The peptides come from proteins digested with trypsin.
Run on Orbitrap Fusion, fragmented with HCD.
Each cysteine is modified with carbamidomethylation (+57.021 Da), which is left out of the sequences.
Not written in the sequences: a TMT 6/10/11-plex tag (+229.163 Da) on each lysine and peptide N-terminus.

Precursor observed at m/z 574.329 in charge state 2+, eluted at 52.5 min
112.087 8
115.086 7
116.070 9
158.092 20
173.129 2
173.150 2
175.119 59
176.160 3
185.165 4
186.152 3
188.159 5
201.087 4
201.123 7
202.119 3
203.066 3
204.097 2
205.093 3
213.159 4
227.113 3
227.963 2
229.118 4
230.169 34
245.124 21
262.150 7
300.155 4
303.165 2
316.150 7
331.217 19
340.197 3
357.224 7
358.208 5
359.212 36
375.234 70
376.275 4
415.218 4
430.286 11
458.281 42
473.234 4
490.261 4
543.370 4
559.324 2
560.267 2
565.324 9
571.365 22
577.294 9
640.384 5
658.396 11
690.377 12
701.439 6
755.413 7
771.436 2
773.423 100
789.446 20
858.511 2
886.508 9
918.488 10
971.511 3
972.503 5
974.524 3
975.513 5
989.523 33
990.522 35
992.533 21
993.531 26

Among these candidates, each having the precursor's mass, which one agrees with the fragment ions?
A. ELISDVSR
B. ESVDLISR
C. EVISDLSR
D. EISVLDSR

EVISDLSR, listed as C. Matching b and y ions: 5 for A, 7 for B, 13 for C and 8 for D.

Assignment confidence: 99%
Marked peaks: y1 +R (175.119) | y2 +S (262.150) | y3 +L (375.234) | y4 +D (490.261) | y5 +S (577.294) | y6 +I (690.377) | y7 +V (789.446) | b1 +E (359.212) | b2 +V (458.281) | b3 +I (571.365) | b4 +S (658.396) | b5 +D (773.423) | b6 +L (886.508) | y1-NH3 (158.092) | y2-NH3 (245.124) | y3-H2O (357.224) | y3-NH3 (358.208) | y4-NH3 (473.234) | y5-NH3 (560.267) | y7-H2O (771.436) | b4-H2O (640.384) | b5-H2O (755.413) | a1 (331.217) | a2 (430.286) | a3 (543.370) | a6 (858.511) | precursor-H2O++ (565.324) | int. IS-CO (173.129) | int. VI-CO (185.165) | int. IS (201.123) | int. SD (203.066) | int. VI (213.159) | int. DL (229.118) | int. ISD (316.150) | int. VISD (415.218) | immonium R-NH3 (112.087) | whole tag (230.169)